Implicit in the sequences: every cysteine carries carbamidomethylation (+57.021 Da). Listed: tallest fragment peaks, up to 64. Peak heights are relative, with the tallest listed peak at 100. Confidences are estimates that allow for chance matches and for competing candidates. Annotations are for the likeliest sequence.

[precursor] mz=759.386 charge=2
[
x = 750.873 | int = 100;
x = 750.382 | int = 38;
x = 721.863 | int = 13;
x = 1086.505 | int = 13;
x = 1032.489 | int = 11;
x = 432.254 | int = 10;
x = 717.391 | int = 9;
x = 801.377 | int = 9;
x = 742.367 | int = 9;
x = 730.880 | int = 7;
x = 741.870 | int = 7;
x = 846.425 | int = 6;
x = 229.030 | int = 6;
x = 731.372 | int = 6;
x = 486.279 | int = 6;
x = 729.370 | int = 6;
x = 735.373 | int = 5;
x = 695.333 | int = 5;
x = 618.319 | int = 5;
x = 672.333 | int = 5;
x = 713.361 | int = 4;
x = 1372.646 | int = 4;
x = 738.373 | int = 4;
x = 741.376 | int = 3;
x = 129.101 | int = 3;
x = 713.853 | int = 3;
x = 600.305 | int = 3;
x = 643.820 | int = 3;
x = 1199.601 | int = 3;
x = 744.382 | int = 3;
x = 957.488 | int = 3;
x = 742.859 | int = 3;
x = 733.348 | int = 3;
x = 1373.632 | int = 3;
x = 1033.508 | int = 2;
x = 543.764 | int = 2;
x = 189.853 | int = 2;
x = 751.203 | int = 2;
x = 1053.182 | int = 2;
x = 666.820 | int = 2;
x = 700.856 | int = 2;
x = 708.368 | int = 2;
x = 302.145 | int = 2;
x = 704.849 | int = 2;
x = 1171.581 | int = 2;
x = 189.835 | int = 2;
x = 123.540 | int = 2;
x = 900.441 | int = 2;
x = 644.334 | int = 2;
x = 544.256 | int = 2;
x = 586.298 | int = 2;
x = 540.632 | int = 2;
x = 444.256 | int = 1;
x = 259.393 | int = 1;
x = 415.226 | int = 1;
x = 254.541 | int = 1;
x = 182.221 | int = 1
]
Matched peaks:
432.254,y4+
618.319,y6+ +GE
717.391,y7+ +V
846.425,y8+ +E
1032.489,y10+ +GE
666.820,y13++ +GSR
695.333,y14++ +G
486.279,b5+
672.333,b7+ +GE
801.377,b8+ +E
900.441,b9+ +V
957.488,b10+ +G
1086.505,b11+ +E
543.764,b11++
1199.601,b12+ +L
600.305,b12++
643.820,b13++ +S
721.863,b14++ +R
302.145,y3-NH3+
415.226,y4-NH3+
1171.581,y11-NH3+
586.298,y11-NH3++
1372.646,y14-NH3+
713.361,b14-NH3++
750.382,prec-H2O++
750.873,prec-NH3++
Proposed sequence: KGGSRGEEVGELSRG (firm)
Elemental formula: C60H104N22O24
Calculated monoisotopic mass: 1516.7594 Da
Matched intensity: 72%
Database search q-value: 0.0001
Protein: 2',3'-cyclic-nucleotide 3'-phosphodiesterase (CNP, P09543)
Position in protein: 356-370

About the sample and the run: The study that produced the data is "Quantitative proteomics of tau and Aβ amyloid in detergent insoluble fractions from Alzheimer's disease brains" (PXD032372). The sample under study is from Homo sapiens. Experimental condition: material: frontal cortex; clinical group: Alzheimer's disease. Protein cleavage by Lys-N. Setup: Orbitrap Eclipse, HCD.